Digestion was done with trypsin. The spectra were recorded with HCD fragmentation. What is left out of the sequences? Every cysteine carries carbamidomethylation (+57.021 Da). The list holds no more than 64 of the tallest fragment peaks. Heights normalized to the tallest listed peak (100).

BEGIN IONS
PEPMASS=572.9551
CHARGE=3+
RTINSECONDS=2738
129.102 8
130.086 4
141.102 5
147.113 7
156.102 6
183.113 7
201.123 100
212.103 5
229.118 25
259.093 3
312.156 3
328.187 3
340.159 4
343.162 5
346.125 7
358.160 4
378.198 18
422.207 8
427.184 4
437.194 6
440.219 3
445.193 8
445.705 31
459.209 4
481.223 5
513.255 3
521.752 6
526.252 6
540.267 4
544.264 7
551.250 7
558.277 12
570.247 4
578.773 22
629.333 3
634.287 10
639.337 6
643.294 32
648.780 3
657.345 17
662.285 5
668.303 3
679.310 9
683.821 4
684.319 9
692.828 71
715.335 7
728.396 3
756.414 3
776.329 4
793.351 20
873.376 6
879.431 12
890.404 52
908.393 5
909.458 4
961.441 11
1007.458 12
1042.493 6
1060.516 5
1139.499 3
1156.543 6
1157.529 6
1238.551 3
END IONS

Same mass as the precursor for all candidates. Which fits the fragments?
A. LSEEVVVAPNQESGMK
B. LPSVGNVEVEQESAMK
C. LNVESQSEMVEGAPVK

Final answer: A, LSEEVVVAPNQESGMK.

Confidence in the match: high, 99%
Annotation: 147.113 y1; 422.207 y4; 551.250 y5; 679.310 y6; 340.159 y6++; 793.351 y7; 890.404 y8; 445.705 y8++; 961.441 y9; 481.223 y9++; 1060.516 y10; 201.123 b2; 459.209 b4; 558.277 b5; 657.345 b6; 756.414 b7; 129.102 y1-H2O; 130.086 y1-NH3; 662.285 y6-NH3; 776.329 y7-NH3; 873.376 y8-NH3; 437.194 y8-NH3++; 1042.493 y10-H2O; 521.752 y10-H2O++; 183.113 b2-H2O; 312.156 b3-H2O; 540.267 b5-H2O; 639.337 b6-H2O; 212.103 internal-PN; 229.118 internal-EV; 259.093 internal-EE; 328.187 internal-EVV; 346.125 internal-SEE; 358.160 internal-EEV; 445.193 internal-SEEV